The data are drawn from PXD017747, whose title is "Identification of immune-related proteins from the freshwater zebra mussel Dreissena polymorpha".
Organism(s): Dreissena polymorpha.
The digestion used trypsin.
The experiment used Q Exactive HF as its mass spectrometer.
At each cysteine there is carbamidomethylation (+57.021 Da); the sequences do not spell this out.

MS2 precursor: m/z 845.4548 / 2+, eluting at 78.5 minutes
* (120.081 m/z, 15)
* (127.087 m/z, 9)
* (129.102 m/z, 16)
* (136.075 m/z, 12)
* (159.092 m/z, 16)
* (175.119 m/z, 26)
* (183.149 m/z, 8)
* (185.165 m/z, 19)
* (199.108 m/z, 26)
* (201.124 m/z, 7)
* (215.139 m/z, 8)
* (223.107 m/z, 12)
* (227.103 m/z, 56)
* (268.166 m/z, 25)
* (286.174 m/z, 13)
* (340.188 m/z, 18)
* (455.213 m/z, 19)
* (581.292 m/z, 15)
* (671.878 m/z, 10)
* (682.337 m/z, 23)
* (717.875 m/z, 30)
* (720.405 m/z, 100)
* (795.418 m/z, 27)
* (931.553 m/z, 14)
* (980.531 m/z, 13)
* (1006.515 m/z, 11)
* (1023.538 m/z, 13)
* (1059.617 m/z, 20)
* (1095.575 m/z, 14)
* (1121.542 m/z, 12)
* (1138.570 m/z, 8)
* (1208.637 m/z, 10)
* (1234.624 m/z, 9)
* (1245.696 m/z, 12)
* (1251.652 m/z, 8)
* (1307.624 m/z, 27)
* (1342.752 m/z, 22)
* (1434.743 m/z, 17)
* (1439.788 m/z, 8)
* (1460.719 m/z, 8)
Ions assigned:
y1 +R: 175.12
y8: 931.55
y9 +Q: 1059.62
y10 +W: 1245.70
y11 +P: 1342.75
y11++: 671.88
y12++ +P: 720.41
a2: 223.11
Y immonium: 136.08
W immonium: 159.09
Proposed sequence: SYPPWQNTILTTLR (prob. 90%)
PTMs: none; Elemental formula: C78H120N20O22; Mass error: +3.8 ppm; Matched intensity: 33%; Backbone bonds with an ion: 6 of 13; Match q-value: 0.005; Taxon: Dreissena polymorpha; Order not shown by the fragments: S1-Y2, N7-L13